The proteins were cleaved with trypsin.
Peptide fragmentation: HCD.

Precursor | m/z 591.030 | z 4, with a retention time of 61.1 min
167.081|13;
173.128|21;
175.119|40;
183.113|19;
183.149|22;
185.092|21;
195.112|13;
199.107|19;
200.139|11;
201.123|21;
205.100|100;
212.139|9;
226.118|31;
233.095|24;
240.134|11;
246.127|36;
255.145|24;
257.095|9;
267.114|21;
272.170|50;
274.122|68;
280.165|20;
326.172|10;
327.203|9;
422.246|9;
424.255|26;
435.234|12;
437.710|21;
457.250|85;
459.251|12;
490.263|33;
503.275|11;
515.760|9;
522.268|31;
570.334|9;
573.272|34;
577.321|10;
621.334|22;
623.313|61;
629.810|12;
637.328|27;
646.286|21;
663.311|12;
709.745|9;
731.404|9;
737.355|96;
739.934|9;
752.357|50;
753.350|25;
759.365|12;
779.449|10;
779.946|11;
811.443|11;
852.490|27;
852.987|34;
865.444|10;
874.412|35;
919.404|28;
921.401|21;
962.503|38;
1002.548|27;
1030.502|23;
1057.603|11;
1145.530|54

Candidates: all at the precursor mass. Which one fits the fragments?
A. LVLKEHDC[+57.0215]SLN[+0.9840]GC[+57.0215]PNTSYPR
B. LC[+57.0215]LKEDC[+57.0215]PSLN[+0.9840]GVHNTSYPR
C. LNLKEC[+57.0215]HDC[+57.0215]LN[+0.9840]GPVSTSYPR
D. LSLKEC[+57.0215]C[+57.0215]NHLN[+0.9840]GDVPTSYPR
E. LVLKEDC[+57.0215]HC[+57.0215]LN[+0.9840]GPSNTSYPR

B
Matched b and y ions stand at 6 for A, 16 for B, 5 for C, 6 for D and 6 for E.

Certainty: near certain, 99%
Fragment ions:
* 737.355 = y_6
* 274.122 = b_2
* 623.313 = y_5
* 1145.530 = y_10
* 272.170 = y_2
* 175.119 = y_1
* 246.127 = a_2
* 874.412 = y_7
* 573.272 = y_10 2+
* 522.268 = y_4
* 919.404 = b_7
* 255.145 = y_2-NH3
* 1030.502 = y_9
* 437.710 = y_7 2+
* 759.365 = b_6
* 629.810 = y_11 2+
* 435.234 = y_3
* 515.760 = y_9 2+
Probably co-isolated: KYYKVEPLDFGGTQK, charge 3, m/z 591.65; its peaks: y_5 490.263, y_6 637.328, y_7 752.357, y_8 865.444